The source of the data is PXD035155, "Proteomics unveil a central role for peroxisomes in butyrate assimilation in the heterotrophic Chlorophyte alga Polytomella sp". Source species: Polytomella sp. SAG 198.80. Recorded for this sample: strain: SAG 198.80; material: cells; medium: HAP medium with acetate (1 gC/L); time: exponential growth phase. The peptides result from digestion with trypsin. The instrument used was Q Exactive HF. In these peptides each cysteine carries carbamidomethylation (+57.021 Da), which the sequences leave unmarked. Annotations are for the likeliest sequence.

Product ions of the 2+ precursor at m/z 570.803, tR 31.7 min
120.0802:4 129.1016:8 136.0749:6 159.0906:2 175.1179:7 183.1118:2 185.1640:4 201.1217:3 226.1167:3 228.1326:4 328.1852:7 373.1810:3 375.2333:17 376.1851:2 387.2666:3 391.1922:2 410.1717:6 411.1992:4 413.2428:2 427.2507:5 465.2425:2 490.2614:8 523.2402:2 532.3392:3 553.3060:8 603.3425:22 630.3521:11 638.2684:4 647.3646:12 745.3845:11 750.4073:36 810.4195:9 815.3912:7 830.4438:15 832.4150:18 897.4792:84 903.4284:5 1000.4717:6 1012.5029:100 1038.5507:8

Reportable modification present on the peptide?
No, none to report.

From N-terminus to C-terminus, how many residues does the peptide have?
Residues: 9.

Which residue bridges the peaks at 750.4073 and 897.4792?
Between the peaks lies a gap of 147.0719, matching phenylalanine (F), for which the residue mass is 147.0684.

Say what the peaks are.
175.1179 y1 +R | 375.2333 y3 +LS | 490.2614 y4 +D | 603.3425 y5 +I | 750.4073 y6 +F | 897.4792 y7 +F | 1012.5029 y8 +D | 391.1922 b3 +KDF | 226.1167 b2-H2O | 373.1810 b3-H2O | 183.1118 int. LS-H2O | 201.1217 int. LS | 376.1851 int. FID | 410.1717 int. DFF | 120.0802 imm. F

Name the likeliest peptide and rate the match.
KDFFIDLSR
Estimated confidence: near certain
Alternatives: none close

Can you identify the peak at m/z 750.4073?
m/z 750.4073 = y6; the last 6 residues (FIDLSR), charge 1+.

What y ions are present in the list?
y1, y3, y4, y5, y6, y7 and y8.